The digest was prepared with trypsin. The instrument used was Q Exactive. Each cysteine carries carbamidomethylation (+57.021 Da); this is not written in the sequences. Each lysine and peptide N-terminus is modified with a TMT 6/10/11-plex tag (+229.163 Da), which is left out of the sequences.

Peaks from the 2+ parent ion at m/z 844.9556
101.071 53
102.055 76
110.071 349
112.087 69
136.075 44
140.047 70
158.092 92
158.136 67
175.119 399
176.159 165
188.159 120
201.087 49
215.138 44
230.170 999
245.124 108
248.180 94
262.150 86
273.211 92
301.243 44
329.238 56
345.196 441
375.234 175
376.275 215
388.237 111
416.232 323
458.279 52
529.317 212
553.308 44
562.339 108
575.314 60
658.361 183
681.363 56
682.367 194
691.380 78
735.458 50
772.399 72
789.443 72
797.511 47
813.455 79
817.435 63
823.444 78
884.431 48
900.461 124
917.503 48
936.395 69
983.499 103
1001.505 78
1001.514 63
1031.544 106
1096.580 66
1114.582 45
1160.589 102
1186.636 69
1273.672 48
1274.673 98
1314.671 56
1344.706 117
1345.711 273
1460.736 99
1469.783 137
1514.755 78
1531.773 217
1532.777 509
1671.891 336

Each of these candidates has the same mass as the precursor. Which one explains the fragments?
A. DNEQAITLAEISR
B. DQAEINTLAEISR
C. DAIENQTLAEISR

C fits best.

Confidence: near certain
Annotated peaks: y1 175.119, y2 262.150, y3 375.234, y5 575.314, y7 789.443, y8 917.503, y9 1031.544, y10 1160.589, y11 1273.672, y12 1344.706, b1 345.196, b2 416.232, b3 529.317, b4 658.361, b5 772.399, b6 900.461, b7 1001.514, b8 1114.582, b10 1314.671, y1-NH3 158.092, y2-NH3 245.124, b7-H2O 983.499, b8-H2O 1096.580, a2 388.237, imm(Q) 101.071, imm(E) 102.055, imm(R-NH3) 112.087, whole tag 230.170